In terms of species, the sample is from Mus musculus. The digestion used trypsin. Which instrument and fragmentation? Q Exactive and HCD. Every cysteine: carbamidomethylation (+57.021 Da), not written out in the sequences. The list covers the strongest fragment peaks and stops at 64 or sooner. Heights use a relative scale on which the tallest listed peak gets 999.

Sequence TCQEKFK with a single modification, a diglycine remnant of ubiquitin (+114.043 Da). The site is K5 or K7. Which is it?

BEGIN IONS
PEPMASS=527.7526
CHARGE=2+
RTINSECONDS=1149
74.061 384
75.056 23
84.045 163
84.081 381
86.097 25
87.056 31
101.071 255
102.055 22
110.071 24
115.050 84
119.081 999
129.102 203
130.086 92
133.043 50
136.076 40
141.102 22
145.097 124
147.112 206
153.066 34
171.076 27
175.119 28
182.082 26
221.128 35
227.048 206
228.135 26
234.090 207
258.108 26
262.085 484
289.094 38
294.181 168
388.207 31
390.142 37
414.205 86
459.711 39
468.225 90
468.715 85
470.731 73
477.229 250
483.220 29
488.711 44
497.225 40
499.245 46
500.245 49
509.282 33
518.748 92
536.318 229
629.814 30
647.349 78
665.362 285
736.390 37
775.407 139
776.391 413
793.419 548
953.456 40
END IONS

Fits K5, not K7: y1 at 147.112 and y2 at 294.181. TCQEK[GG]FK, with K5 as the site.

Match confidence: 0.99
Ion assignments: a1 = 74.061 | Imm-E-H2O = 84.045 | Imm-K-NH3 = 84.081 | Imm-Q = 101.071 | Imm-E = 102.055 | y1-H2O = 129.102 | y1-NH3 = 130.086 | Imm-C(cam) = 133.043 | y1 = 147.112 | a2 = 234.090 | internal QE = 258.108 | b2 = 262.085 | internal CQ = 289.094 | y2 = 294.181 | y5-H2O^2 = 388.207 | b3 = 390.142 | y6-H2O^2 = 468.225 | y6-NH3^2 = 468.715 | y6^2 = 477.229 | internal QEK[GG] = 500.245 | precursor-H2O^2 = 518.748 | y3 = 536.318 | y4-H2O = 647.349 | y4 = 665.362 | y5-H2O = 775.407 | y5-NH3 = 776.391 | y5 = 793.419 | y6 = 953.456